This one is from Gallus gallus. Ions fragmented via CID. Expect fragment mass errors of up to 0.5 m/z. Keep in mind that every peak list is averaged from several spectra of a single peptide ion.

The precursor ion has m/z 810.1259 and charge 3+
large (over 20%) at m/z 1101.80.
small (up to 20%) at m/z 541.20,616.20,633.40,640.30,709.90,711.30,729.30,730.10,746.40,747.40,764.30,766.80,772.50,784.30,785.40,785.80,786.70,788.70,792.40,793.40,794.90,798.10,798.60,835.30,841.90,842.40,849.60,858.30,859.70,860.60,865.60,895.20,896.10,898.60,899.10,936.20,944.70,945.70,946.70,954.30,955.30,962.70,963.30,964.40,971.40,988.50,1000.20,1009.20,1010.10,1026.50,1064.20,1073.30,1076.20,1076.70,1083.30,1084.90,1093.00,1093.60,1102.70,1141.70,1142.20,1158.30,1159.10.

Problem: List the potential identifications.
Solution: ILGQEVAFININKELLQQVMK
Certainty: confident
Not ruled out: none

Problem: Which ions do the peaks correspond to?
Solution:
y5	633.40
y6	746.40
y6 isotope	747.40
b14++	785.40
y14++ or y7	859.70
y15++	895.20
b16++	898.60
y16++	944.70
b17++	962.70
y17++	1009.20
y18++	1073.30
b19++	1076.20
y19++	1101.80
b20++	1141.70
y20++	1158.30

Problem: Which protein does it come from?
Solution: Vitellogenin-2 (VTG2, P02845), residues 733 to 753.